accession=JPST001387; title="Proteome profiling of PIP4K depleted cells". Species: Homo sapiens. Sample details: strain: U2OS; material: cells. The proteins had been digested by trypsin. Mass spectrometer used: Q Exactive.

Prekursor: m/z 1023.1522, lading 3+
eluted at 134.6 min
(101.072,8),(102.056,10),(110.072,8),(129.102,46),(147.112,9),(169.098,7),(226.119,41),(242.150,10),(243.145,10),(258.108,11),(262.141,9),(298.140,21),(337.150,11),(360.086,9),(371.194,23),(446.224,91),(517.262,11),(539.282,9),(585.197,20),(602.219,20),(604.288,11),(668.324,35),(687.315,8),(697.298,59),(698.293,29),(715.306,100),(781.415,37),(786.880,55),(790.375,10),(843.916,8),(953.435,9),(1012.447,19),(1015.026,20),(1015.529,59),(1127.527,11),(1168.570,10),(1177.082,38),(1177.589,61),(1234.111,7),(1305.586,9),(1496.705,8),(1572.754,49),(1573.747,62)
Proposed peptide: C[Pyro-carbamidomethyl]SENKLPAELQELPGLSHQYWSAPSDK
Probability correct: 0.70
Other possibilities: another sequence or form (prob. 0.30)
Precursor neutral mass: 3066.435 Da
Fragment assignments: 715.306 b6; 446.224 y4; 1573.747 y14 isotope; 1177.589 y21 2+ isotope; 697.298 b6-H2O; 786.880 y14 2+; 1572.754 y14; 129.102 y1-H2O; 1177.082 y21 2+; 668.324 int(PAELQE); 698.293 b6-NH3; 371.194 int(ELQ); 298.140 int(PAE); 585.197 b5-NH3; 602.219 b5; 1012.447 b9; 517.262 y5; 604.288 y6; 258.108 int(QE); 242.150 int(LQ); 790.375 y7; 1168.570 y21-NH3 2+; 243.145 int(NK); 102.056 imm. E; 147.112 y1; 1305.586 y11; 262.141 y2; 953.435 y8; 360.086 b3; 539.282 int(PAELQ); 687.315 a6; 110.072 imm. H; 101.072 imm. Q; 169.098 int(PA)